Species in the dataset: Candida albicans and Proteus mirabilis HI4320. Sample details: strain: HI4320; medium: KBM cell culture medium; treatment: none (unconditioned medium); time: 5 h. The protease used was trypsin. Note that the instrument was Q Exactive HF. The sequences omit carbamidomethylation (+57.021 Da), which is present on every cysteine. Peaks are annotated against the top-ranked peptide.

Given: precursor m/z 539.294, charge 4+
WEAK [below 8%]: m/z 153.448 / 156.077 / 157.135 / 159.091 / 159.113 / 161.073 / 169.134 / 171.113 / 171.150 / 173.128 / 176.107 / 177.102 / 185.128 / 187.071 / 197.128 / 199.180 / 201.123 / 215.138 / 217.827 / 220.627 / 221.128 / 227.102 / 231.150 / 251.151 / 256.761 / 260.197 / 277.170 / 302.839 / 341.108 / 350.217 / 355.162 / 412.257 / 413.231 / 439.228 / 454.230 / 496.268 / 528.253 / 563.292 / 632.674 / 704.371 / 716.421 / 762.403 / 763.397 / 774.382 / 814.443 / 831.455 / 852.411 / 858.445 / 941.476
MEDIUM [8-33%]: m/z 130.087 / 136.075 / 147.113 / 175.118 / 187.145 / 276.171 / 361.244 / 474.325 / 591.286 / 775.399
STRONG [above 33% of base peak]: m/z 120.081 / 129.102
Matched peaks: 120.081 is F immonium, 129.102 is y1-H2O, 130.087 is y1-NH3, 147.113 is y1, 260.197 is y2, 276.171 is b2, 350.217 is internal VHI, 355.162 is internal PEQ, 361.244 is y3, 454.230 is internal PEQV, 474.325 is y4, 591.286 is internal PEQVH, 704.371 is y13-H2O++, 716.421 is y6, 814.443 is y7-NH3, 831.455 is y7
Matches:
1. FKPEQVHIATTADNQLTIK, probability 0.90
PTMs: none
Formula: C96H156N26O30
Calculated monoisotopic mass: 2153.1481 Da
Share of listed intensity explained: 59%
From protein: Nicotinate phosphoribosyltransferase (pncB, B4EVC0)
Position in protein: 93-111